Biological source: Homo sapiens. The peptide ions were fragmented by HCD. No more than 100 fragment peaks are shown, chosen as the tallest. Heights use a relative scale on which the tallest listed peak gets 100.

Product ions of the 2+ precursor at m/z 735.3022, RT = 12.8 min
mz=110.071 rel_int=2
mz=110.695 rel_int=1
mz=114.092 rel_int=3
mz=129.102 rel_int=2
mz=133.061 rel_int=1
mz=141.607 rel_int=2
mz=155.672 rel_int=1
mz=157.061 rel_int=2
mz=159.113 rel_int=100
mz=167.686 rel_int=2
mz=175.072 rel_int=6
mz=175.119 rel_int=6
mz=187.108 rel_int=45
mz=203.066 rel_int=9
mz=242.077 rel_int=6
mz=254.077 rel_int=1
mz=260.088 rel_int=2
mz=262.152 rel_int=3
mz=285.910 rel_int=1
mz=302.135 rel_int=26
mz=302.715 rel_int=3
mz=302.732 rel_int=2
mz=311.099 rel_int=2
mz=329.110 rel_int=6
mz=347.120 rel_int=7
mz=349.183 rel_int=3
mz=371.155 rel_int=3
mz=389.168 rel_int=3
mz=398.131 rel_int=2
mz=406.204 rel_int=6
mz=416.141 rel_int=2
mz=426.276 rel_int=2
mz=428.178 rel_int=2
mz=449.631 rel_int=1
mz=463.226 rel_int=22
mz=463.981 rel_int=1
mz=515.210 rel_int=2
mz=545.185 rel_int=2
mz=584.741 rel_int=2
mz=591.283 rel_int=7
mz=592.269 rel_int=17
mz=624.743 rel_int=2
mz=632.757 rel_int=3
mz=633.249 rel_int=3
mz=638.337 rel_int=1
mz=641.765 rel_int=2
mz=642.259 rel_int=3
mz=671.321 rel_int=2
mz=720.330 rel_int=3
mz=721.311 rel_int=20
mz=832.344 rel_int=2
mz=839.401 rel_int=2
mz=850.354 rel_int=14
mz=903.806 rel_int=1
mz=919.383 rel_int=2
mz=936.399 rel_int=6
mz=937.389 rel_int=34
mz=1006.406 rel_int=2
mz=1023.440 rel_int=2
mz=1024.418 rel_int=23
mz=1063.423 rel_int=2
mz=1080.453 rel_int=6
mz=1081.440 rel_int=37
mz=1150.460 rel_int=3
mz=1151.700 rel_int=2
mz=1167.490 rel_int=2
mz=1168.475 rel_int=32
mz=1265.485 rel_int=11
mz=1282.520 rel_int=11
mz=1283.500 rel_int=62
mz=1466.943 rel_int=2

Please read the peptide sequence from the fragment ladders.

The neutral mass is 1468.590 Da for the 2+ precursor at m/z 735.3022.

y series, read from the C-terminus, starting from water plus a proton (19.018):
y1 175.119: +156.101 = R
y2 262.152: +87.033 = S
y3 349.183: +87.031 = S
y4 406.204: +57.021 = G
y5 463.226: +57.022 = G
y6 592.269: +129.043 = maybe E
y7 721.311: +129.042 = E
y8 850.354: +129.043 = E
y9 937.389: +87.035 = S
y10 1024.418: +87.029 = S
y11 1081.440: +57.022 = G
y12 1168.475: +87.035 = S
y13 1283.500: +115.025 = D
Delta (MH+ - last y): 186.10 = a gap consistent with W, or S + V

b ladder from the N-terminus, baseline proton = 1.007:
b2 187.108: +186.101 = a gap consistent with S + V
b3 302.135: +115.027 = D
b4 389.168: +87.033 = S

From these steps alone: [186.101]DSGSSEE[129.043]GGSSR.

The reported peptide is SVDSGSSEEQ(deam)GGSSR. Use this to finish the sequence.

- SV: calculated 186.100, observed 186.101
- Q(deam): calculated 129.043, observed 129.043
Its calculated mass is 1468.591 Da, and the precursor gives 1468.590.

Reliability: near certain, 99%
What each peak is:
175.12  y1
262.15  y2
349.18  y3
406.20  y4
463.23  y5
592.27  y6
721.31  y7
850.35  y8
937.39  y9
1024.42  y10
1081.44  y11
1168.48  y12
584.74  y12^2+
1283.50  y13
642.26  y13^2+
187.11  b2
302.14  b3
389.17  b4
832.34  y8-H2O
919.38  y9-H2O
1006.41  y10-H2O
1063.42  y11-H2O
1150.46  y12-H2O
1265.49  y13-H2O
633.25  y13-H2O^2+
371.16  b4-H2O
428.18  b5-H2O
515.21  b6-H2O
159.11  a2
157.06  SS-H2O internal
175.07  SS internal
203.07  DS internal
242.08  DSG-H2O internal
260.09  DSG internal
347.12  DSGS internal